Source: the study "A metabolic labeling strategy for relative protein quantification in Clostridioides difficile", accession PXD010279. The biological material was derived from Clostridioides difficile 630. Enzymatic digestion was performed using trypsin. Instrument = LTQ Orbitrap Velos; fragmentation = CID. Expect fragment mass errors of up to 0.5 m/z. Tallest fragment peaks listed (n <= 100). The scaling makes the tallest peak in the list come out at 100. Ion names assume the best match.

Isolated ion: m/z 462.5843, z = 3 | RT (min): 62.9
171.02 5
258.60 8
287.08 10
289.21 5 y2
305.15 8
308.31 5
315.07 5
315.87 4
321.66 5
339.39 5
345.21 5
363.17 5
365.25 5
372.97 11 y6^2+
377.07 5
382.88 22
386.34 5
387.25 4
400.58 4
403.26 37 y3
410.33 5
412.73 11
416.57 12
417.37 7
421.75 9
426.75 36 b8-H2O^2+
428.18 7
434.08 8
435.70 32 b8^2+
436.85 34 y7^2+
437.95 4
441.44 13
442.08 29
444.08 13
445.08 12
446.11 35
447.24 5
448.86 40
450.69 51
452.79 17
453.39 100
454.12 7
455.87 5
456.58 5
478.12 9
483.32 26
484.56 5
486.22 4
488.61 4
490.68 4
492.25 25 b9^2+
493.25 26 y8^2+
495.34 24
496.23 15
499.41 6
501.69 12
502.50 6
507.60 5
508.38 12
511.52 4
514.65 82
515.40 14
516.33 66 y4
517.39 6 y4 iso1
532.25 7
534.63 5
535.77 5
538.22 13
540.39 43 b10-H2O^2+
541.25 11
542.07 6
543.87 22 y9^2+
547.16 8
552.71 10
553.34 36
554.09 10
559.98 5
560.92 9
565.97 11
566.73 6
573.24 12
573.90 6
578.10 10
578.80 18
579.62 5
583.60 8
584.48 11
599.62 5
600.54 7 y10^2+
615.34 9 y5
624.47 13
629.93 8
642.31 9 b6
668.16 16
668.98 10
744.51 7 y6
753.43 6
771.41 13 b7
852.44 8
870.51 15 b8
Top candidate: EGITLQEVLNNR - almost certain
Modified residues: none
Elemental formula: C58H100N18O21
Theoretical neutral mass: 1384.7310 Da
Mass error: +0.0 ppm
Share of listed intensity explained: 28%
Backbone bonds with an ion: 9 of 11
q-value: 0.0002
Observed mass: 1384.731 Da